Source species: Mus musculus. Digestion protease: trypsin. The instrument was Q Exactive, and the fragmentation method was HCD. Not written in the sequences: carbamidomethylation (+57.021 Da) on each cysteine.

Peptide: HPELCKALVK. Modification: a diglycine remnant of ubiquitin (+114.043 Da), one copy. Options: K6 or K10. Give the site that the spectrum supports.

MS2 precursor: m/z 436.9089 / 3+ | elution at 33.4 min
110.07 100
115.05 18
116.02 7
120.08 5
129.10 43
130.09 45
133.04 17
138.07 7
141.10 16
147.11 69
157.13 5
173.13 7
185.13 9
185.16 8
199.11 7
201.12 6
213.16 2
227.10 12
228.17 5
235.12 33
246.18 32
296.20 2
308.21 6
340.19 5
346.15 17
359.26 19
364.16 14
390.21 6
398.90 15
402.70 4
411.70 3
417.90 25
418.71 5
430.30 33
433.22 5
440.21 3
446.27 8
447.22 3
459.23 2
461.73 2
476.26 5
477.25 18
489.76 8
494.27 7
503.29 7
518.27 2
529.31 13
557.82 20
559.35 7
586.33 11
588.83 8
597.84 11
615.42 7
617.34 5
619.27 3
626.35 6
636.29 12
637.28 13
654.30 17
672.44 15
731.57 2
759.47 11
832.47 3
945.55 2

It sits on K6: HPELCK[GG]ALVK. K6, not K10, is consistent with y1 at 147.11, y2 at 246.18 and y4 at 430.30.

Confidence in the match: 0.99
Assigned peaks: 110.07 immonium H; 129.10 y1-18; 130.09 y1-17; 133.04 immonium C(cam); 147.11 y1; 157.13 int AL-28; 185.13 int AL; 185.16 int LV-28; 199.11 int PE-28; 213.16 int LV; 227.10 int PE; 228.17 y2-18; 235.12 b2; 246.18 y2; 340.19 int PEL; 346.15 b3-18; 359.26 y3; 364.16 b3; 430.30 y4; 440.21 b6(2+); 459.23 b4-18; 477.25 b4; 586.33 y9(2+); 619.27 b5-18; 637.28 b5; 672.44 y5; 832.47 y6; 945.55 y7